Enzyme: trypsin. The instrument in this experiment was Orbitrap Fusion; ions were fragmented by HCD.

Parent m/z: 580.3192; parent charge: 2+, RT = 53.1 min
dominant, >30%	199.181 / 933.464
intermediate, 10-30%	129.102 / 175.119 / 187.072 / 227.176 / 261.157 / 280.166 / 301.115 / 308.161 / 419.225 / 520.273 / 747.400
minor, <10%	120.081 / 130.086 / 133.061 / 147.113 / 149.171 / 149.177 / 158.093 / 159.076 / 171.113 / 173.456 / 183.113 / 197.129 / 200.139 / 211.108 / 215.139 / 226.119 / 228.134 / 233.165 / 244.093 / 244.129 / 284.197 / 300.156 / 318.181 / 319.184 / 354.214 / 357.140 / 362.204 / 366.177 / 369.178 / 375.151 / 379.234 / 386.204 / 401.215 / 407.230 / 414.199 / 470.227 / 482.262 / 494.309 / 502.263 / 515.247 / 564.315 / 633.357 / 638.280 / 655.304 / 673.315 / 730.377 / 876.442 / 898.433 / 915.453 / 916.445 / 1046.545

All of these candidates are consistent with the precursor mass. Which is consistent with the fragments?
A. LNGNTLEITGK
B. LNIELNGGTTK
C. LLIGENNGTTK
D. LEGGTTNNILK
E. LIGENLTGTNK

Pick E, LIGENLTGTNK. b and y ions matched to peaks: 3 for A, 3 for B, 5 for C, 4 for D and 12 for E.

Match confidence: secure
Annotated peaks: 147.113 (y1), 261.157 (y2), 362.204 (y3), 419.225 (y4), 520.273 (y5), 633.357 (y6), 747.400 (y7), 876.442 (y8), 933.464 (y9), 1046.545 (y10), 227.176 (b2), 284.197 (b3), 129.102 (y1-18), 130.086 (y1-17), 244.129 (y2-17), 401.215 (y4-18), 502.263 (y5-18), 730.377 (y7-17), 915.453 (y9-18), 916.445 (y9-17), 199.181 (a2), 159.076 (int(TG)), 171.113 (int(IG)), 187.072 (int(GE)), 197.129 (int(LT-18)), 200.139 (int(NL-28)), 215.139 (int(LT)), 228.134 (int(NL)), 244.093 (int(EN)), 300.156 (int(IGE)), 301.115 (int(GEN)), 386.204 (int(NLTG)), 414.199 (int(IGEN))